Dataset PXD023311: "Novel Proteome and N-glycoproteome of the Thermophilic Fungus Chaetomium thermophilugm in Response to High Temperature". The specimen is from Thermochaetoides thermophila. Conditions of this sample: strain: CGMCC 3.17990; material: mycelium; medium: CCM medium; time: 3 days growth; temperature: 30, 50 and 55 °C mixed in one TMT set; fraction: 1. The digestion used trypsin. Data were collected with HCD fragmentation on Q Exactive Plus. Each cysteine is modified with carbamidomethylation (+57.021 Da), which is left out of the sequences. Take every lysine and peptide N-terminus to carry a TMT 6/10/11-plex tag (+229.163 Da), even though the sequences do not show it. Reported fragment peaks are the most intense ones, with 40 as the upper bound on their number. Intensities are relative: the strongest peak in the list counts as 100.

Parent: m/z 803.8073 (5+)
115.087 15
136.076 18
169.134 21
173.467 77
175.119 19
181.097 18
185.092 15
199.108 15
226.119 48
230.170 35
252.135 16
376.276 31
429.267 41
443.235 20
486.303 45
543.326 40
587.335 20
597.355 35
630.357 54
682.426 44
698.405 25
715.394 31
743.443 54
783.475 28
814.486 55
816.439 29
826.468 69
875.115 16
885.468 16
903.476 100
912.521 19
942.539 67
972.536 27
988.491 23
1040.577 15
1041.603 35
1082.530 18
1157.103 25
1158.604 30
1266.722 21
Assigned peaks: 175.119 is y1, 230.170 is whole tag, 429.267 is b2, 486.303 is y4, 597.355 is b4, 682.426 is y6, 698.405 is b5, 783.475 is y7, 826.468 is b6, 912.521 is y8, 988.491 is y19²⁺, 1040.577 is y9, 1082.530 is y21²⁺
Likeliest peptide: QAPATQPTASSPTPSSITSPVEGSTAGSQQETPVPLTR, carrying a sodium ion in place of a proton (+21.982 Da) at an undetermined site, probability 40%; alternatively other, probability 60%